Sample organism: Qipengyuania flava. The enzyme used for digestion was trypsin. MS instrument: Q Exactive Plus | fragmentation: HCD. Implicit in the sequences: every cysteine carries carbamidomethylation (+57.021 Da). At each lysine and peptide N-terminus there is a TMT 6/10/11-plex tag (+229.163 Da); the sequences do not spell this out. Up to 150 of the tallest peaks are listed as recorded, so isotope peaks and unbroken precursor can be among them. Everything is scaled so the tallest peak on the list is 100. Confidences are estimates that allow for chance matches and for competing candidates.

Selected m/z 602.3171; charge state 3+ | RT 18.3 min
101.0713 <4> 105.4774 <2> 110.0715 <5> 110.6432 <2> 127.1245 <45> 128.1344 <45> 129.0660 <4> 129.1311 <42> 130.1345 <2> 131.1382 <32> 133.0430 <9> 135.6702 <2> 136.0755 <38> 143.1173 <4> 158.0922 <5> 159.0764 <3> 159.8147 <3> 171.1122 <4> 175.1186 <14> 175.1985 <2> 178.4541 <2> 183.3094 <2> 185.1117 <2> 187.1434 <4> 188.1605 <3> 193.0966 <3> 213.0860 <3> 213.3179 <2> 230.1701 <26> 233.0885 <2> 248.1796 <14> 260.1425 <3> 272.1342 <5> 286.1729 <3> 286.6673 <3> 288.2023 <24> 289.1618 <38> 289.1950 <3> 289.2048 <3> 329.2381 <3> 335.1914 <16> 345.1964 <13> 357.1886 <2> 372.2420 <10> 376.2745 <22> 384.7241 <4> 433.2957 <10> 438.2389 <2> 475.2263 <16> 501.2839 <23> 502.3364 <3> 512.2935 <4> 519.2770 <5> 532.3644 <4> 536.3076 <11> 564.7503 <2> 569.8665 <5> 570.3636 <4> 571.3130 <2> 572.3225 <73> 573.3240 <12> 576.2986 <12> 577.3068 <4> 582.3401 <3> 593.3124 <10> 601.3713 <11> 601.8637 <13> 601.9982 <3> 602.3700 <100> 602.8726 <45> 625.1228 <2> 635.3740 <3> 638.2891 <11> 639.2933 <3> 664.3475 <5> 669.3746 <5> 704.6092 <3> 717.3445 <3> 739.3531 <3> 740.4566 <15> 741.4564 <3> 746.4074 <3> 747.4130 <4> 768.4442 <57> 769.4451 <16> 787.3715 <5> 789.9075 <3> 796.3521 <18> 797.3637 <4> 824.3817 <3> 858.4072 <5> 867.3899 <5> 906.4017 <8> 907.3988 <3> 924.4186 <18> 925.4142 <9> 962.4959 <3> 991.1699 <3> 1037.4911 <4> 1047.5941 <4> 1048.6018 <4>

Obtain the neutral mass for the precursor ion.
The expression (m/z − 1.00728) × 3 evaluates to 1803.929 Da.

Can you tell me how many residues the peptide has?
Residues: 16.

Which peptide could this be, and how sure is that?
1) VGDAPVIGAGTYADNR	99%

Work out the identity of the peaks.
175.1186 = y(1); 289.1618 = y(2); 475.2263 = y(4); 638.2891 = y(5); 796.3521 = y(7); 867.3899 = y(8); 924.4186 = y(9); 1037.4911 = y(10); 329.2381 = b(1); 501.2839 = b(3); 572.3225 = b(4); 669.3746 = b(5); 768.4442 = b(6); 158.0922 = y(1)-NH3; 272.1342 = y(2)-NH3; 906.4017 = y(9)-H2O; 101.0713 = internal-GA-CO; 129.0660 = internal-GA; 143.1173 = internal-IG-CO; 159.0764 = internal-GT; 171.1122 = internal-IG; 136.0755 = Y immonium; 230.1701 = intact tag; 127.1245 = reporter; 128.1344 = reporter; 129.1311 = reporter; 130.1345 = reporter; 131.1382 = reporter; 573.3240 = b(4)+i; 639.2933 = y(5)+i; 769.4451 = b(6)+i; 907.3988 = y(9)-H2O+i; 925.4142 = y(9)+i

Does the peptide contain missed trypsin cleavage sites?
No site was missed.

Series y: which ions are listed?
y1, y2, y4, y5, y7, y8, y9 and y10.

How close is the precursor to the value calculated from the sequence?
Theoretical m/z 602.3179; mass error -1.3 ppm.